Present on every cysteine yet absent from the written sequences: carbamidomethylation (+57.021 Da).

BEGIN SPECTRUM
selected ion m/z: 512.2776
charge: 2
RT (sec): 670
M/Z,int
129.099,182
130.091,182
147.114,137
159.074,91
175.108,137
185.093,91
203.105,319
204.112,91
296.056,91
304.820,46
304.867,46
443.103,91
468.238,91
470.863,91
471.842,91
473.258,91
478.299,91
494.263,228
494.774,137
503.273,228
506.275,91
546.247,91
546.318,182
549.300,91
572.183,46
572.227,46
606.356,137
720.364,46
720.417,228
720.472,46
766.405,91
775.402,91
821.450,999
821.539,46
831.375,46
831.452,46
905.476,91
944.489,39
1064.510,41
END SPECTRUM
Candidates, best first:
1. TTTNQAIFK (prob. 0.99)
Molecular formula: C45H74N12O15; Mass error: +1.0 ppm; Cleavages seen: 5 of 8; Precursor neutral mass: 1022.541 Da; Residues whose order the peaks leave open: A6-F8
Ion assignments: 147.114 y1 | 175.108 a2 | 185.093 b2-H2O | 203.105 b2 | 478.299 y4 | 503.273 parent-H2O 2+ | 546.247 b5 | 606.356 y5 | 720.417 y6 | 821.450 y7 | 905.476 y8-NH3

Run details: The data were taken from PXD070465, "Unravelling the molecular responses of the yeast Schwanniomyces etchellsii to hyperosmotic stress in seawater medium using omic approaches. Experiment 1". Conditions of this sample: organism: Schwanniomyces etchellsii; strain: CECT 11406; material: yeast cells. Digestion enzyme: trypsin. Measured on TripleTOF 6600+.